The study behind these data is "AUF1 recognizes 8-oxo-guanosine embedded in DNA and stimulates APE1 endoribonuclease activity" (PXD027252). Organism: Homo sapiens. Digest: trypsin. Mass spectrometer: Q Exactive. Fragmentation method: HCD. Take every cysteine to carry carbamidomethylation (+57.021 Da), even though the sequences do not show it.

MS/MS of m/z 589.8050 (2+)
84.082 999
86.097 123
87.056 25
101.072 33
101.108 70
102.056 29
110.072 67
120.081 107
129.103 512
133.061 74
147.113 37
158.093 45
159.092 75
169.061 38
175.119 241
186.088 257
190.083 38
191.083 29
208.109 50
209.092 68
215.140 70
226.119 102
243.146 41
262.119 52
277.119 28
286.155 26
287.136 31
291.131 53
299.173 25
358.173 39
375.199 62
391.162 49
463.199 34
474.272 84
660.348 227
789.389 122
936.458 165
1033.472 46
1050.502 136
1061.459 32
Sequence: KNFEWVAER - 99%
PTMs: none; Chemical formula: C54H79N15O15; Monoisotopic mass: 1177.5880 Da; Mass error: +6.3 ppm; Cleavages seen: 7 of 8; Source protein: Bifunctional phosphoribosylaminoimidazole carboxylase/phosphoribosylaminoimidazole succinocarboxamide synthetase (PAICS, P22234); Residues: 247-255; Neutral mass: 1177.595 Da; Order not shown by the fragments: A7-E8
Assignments: 84.082 -> Imm-K-NH3, 175.119 -> y1, 660.348 -> y5, 936.458 -> y7, 1050.502 -> y8, 789.389 -> y6, 120.081 -> Imm-F, 226.119 -> b2-NH3, 474.272 -> y4, 159.092 -> Imm-W, 101.108 -> a1, 375.199 -> y3, 391.162 -> NFE internal, 1033.472 -> y8-NH3, 158.093 -> y1-NH3, 243.146 -> b2, 358.173 -> y3-NH3, 463.199 -> FEW internal, 287.136 -> y2-NH3, 102.056 -> Imm-E, 286.155 -> y2-H2O, 87.056 -> Imm-N